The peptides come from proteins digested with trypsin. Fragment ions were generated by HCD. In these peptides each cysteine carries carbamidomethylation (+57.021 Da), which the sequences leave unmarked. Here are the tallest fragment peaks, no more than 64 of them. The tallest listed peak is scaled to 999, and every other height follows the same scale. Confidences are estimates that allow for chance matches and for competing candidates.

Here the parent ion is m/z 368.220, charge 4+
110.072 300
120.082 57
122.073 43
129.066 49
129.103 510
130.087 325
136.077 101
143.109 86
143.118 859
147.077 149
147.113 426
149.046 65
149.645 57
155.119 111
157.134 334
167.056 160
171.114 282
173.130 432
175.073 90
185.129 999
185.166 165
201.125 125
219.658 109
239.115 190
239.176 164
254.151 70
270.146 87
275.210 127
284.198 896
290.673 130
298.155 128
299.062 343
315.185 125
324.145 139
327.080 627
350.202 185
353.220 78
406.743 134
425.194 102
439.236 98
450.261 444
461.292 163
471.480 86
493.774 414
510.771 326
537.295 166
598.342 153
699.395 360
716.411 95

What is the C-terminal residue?
The residue is lysine (K).

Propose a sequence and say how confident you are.
- LAVLSSSLTHWKK (99%)

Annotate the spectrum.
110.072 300 imm H
120.082 57 ?
122.073 43 ?
129.066 49 ?
129.103 510 y_1-H2O
130.087 325 y_1-NH3
136.077 101 ?
143.109 86 ?
143.118 859 AV-CO internal
147.077 149 SS-CO internal
147.113 426 y_1
149.046 65 ?
149.645 57 ?
155.119 111 ?
157.134 334 a_2
167.056 160 ?
171.114 282 AV internal
173.130 432 LS-CO internal
175.073 90 SS internal
185.129 999 b_2
185.166 165 ?
201.125 125 LS internal
219.658 109 ?
239.115 190 TH internal
239.176 164 ?
254.151 70 ?
270.146 87 ?
275.210 127 y_2
284.198 896 b_3
290.673 130 ?
298.155 128 ?
299.062 343 ?
315.185 125 WK internal
324.145 139 HW internal
327.080 627 ?
350.202 185 y_5^2
353.220 78 ?
406.743 134 y_6^2
425.194 102 THW internal
439.236 98 ?
450.261 444 y_7^2
461.292 163 y_3
471.480 86 ?
493.774 414 y_8^2
510.771 326 ?
537.295 166 y_9^2
598.342 153 y_4
699.395 360 y_5
716.411 95 ?

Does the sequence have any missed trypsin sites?
The peptide has 1, after K12.

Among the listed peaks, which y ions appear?
y1, y2, y3, y4, y5, y6, y7, y8 and y9.

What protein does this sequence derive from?
Ragulator complex protein LAMTOR1 (LAMTOR1, Q6IAA8), residues 92 to 104.

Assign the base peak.
That peak, m/z 185.129, is b_2: the first 2 residues (LA), charge 1+.